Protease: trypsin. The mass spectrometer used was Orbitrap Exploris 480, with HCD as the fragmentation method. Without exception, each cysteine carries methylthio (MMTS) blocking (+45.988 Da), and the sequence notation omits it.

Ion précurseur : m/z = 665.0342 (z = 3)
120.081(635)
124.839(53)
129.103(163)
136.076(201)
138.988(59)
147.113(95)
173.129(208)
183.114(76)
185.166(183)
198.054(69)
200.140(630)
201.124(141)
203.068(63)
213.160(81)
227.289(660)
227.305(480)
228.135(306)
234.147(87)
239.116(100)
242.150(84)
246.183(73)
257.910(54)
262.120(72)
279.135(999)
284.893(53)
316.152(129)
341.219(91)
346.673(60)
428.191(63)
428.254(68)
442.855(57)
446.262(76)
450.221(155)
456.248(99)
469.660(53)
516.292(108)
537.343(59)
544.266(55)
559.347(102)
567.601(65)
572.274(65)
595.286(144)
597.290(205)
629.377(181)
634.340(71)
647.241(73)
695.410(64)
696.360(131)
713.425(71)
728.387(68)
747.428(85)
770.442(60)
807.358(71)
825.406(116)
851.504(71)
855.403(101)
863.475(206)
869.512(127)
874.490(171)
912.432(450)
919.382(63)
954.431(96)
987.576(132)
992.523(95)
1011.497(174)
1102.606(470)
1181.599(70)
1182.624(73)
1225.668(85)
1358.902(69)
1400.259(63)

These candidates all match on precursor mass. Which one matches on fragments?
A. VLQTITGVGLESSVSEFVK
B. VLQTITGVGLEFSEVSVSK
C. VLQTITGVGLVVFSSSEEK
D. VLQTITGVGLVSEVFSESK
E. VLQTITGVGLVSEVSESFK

D, which is VLQTITGVGLVSEVFSESK. b and y ion matches: 8 for A, 8 for B, 8 for C, 13 for D and 11 for E.

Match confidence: very strong, 99%
Peak identities:
120.081 → Imm-F
129.103 → y1-18
147.113 → y1
185.166 → a2
213.160 → b2
234.147 → y2
316.152 → int VSE
341.219 → b3
450.221 → y4
537.343 → b5-18
597.290 → y5
695.410 → b7-18
696.360 → y6
713.425 → b7
825.406 → y7
851.504 → b9-18
869.512 → b9
912.432 → y8
1011.497 → y9
1181.599 → y11